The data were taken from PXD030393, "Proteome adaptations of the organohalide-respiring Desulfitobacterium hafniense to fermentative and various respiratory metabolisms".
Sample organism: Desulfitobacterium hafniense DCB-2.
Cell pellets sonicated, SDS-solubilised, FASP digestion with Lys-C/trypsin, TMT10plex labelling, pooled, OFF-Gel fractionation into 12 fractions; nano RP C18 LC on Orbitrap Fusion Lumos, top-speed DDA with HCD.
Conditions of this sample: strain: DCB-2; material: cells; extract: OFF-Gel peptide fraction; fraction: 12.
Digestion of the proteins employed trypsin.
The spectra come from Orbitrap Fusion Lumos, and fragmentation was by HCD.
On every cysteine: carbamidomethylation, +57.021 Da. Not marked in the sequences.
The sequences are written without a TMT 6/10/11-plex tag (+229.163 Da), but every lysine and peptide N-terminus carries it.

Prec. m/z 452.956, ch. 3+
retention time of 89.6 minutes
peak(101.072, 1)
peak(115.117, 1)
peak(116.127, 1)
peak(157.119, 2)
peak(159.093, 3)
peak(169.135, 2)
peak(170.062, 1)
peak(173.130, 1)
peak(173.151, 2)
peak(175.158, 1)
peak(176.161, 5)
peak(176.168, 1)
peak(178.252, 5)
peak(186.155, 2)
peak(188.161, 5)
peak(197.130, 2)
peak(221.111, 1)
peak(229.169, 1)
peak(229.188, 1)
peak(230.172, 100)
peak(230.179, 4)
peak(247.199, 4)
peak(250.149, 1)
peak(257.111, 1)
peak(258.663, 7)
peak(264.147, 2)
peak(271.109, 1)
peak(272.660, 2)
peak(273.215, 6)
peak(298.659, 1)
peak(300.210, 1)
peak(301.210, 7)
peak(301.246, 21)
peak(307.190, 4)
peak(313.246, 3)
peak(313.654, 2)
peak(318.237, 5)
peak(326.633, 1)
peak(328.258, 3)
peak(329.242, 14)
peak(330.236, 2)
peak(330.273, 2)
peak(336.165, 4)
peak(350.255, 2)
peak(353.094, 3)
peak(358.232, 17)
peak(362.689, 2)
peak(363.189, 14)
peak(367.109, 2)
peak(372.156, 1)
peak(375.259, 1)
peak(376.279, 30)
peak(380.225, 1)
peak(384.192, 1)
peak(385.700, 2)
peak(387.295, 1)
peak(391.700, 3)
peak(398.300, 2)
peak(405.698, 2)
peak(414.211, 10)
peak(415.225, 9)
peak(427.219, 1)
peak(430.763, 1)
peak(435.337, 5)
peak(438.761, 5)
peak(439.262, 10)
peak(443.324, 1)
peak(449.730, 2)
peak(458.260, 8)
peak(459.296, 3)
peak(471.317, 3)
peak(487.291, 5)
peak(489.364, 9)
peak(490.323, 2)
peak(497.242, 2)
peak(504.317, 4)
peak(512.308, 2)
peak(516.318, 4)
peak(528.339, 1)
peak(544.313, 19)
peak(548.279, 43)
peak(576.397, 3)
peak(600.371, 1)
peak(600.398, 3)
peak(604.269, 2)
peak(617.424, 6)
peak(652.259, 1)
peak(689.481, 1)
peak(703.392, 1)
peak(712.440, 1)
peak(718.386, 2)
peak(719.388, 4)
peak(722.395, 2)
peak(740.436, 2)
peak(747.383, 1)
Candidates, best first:
- QWPVQIK | 95%
Theoretical neutral mass: 1355.8331 Da; Intensity explained: 39%; Cleavages seen: 5 of 6; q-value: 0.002; Protein match: 4Fe-4S ferredoxin iron-sulfur binding domain protein (Dhaf_0675, B8FVV4); Protein positions: 129-135; Protein's organism: Desulfitobacterium hafniense; Residues whose order the peaks leave open: P3-V4
Annotation: 376.279: y1 +K | 489.364: y2 +I | 617.424: y3 +Q | 358.232: b1 +Q | 544.313: b2 +W | 740.436: b4 +PV | 600.398: y3-17 | 330.236: a1 | 516.318: a2 | 712.440: a4 | 101.072: immonium Q | 159.093: immonium W | 230.172: intact tag